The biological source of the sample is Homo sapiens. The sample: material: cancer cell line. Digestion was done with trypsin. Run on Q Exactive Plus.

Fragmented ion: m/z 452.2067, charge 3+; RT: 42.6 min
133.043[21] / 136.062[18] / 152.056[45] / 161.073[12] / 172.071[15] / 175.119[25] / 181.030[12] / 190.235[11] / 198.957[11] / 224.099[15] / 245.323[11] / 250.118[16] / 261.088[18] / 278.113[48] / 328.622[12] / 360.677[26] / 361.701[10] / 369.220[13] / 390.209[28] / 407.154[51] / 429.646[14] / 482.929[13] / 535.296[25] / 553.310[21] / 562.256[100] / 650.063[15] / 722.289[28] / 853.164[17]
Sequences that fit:
1. NYELLC(cam)GDNTR	0.99
Modifications: carbamidomethylation on C6
Theoretical neutral mass: 1353.5983 Da
Matched intensity: 52%
Cleavages seen: 6 of 10
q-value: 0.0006
Measured neutral mass: 1353.598 Da
Peaks accounted for:
- 175.119: y1+ +R
- 390.209: y3+ +NT
- 562.256: y5+ +GD
- 722.289: y6+ +C(cam)
- 278.113: b2+ +NY
- 407.154: b3+ +E
- 261.088: b2-NH3+
- 250.118: a2+
- 133.043: imm. C(cam)